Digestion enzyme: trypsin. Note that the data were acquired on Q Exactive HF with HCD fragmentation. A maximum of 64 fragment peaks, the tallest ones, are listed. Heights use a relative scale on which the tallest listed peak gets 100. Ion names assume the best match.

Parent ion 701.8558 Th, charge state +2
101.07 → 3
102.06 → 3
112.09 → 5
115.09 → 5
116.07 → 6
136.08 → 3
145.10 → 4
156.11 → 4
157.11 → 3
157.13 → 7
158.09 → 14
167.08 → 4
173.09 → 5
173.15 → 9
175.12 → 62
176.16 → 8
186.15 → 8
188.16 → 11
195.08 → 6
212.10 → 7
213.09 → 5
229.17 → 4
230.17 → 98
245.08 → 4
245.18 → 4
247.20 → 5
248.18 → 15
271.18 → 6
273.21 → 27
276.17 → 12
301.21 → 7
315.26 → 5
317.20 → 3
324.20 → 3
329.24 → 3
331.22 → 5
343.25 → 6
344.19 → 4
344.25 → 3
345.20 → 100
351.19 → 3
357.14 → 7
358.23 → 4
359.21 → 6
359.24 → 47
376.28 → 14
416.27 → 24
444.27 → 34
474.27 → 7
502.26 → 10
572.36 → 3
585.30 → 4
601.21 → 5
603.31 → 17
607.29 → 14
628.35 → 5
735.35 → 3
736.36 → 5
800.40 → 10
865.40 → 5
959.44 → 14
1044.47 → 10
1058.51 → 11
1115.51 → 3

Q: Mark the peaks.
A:
175.12  y1+ +R
359.24  y3+ +AL
474.27  y4+ +D
603.31  y5+ +E
959.44  y9+
1058.51  y10+ +V
345.20  b1+ +[TMT6plex]-D
444.27  b2+ +V
628.35  b4+ +PS
800.40  b6+ +GD
1044.47  b8+ +ED
1115.51  b9+ +A
157.11  y1-H2O+
158.09  y1-NH3+
271.18  y2-NH3+
585.30  y5-H2O+
317.20  a1+
416.27  a2+
245.08  int(DE)
357.14  int(PSGD)
601.21  int(PSGDED)
102.06  Imm-E
112.09  Imm-R-NH3
230.17  intact tag

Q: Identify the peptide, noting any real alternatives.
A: [TMT6plex]-DVPSGDEDALR
Estimated probability: 99%